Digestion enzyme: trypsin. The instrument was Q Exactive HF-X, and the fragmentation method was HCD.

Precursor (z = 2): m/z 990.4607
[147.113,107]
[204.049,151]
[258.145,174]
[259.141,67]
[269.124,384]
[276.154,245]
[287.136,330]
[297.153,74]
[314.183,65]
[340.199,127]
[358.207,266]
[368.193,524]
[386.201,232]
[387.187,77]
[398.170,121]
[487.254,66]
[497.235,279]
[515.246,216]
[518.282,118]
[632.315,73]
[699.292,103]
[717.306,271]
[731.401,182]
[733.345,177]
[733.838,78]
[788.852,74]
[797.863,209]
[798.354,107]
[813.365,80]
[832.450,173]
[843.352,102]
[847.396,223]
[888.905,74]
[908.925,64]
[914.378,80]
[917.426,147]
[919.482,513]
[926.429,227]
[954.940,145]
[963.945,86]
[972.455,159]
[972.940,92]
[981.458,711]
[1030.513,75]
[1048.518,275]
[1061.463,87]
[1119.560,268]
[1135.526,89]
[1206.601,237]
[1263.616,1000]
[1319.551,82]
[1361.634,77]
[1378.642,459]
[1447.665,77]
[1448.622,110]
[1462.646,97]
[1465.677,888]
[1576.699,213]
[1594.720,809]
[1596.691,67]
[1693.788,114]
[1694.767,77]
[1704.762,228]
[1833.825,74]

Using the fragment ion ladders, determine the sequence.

The precursor at m/z 990.4607 with charge 2+ has a neutral mass of 1978.907 Da.

y series, C-terminal residue first, counted from water plus a proton (19.018):
y1 147.113: +128.095 = K
y2 276.154: +129.041 = E
y4 518.282: +242.128 = a mass that would fit E + L/I, or K + N
y6 731.401: +213.119 = a mass that would fit G + R, or N + V
y7 832.450: +101.049 = T
y8 919.482: +87.032 = S
y9 1048.518: +129.036 = E
y10 1119.560: +71.042 = A
y11 1206.601: +87.041 = S
y12 1263.616: +57.015 = G
y13 1378.642: +115.026 = D
y14 1465.677: +87.035 = S
y15 1594.720: +129.043 = E
y16 1693.788: +99.068 = V
From: last y ion; to: whole peptide (MH+); difference: 286.13 = a stretch that the mass alone does not identify

From the N-terminus, the b series, with one proton (1.007) as its origin:
b? 287.136: +286.129 = a stretch that the mass alone does not identify
b? 386.201: +99.065 = V
b? 515.246: +129.045 = E
b? 717.306: +202.060 = a mass that would fit A + M, or C + V, or D + S
b? 1462.646: +745.340 = a stretch that the mass alone does not identify
b? 1704.762: +242.116 = a mass that would fit E + L/I, or N + Q
Going from the last b ion to the whole peptide (MH+ minus water): 257.14 = a mass that would fit E + K, or R + T

Together the steps give [gap 286.129]VESDGSAEST[gap 213.119][gap 242.116]EK, with each open stretch written as its mass.

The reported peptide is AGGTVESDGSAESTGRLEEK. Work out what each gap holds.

286.129 = AGGT (calculated 286.128)
213.119 = GR (calculated 213.123)
242.116 = LE (calculated 242.127)
Total: 1978.908 Da calculated, 1978.907 Da from the precursor.

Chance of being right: 0.99
Labelled peaks: 147.113 is y1; 258.145 is y2-H2O; 259.141 is a4; 269.124 is b4-H2O; 276.154 is y2; 287.136 is b4; 358.207 is a5; 368.193 is b5-H2O; 386.201 is b5; 387.187 is y3-H2O; 487.254 is a6; 497.235 is b6-H2O; 515.246 is b6; 518.282 is y4; 632.315 is y12(2+); 699.292 is b8-H2O; 717.306 is b8; 731.401 is y6; 733.345 is y14(2+); 788.852 is y15-H2O(2+); 797.863 is y15(2+); 832.450 is y7; 843.352 is b10-H2O; 847.396 is y16(2+); 888.905 is y17-H2O(2+); 914.378 is b11-H2O; 919.482 is y8; 926.429 is y18(2+); 954.940 is y19(2+); 981.458 is p-H2O(2+); 1030.513 is y9-H2O; 1048.518 is y9; 1119.560 is y10; 1206.601 is y11; 1263.616 is y12; 1361.634 is y13-NH3; 1378.642 is y13; 1447.665 is y14-H2O; 1462.646 is b16; 1465.677 is y14; 1576.699 is y15-H2O; 1594.720 is y15; 1693.788 is y16; 1704.762 is b18; 1833.825 is b19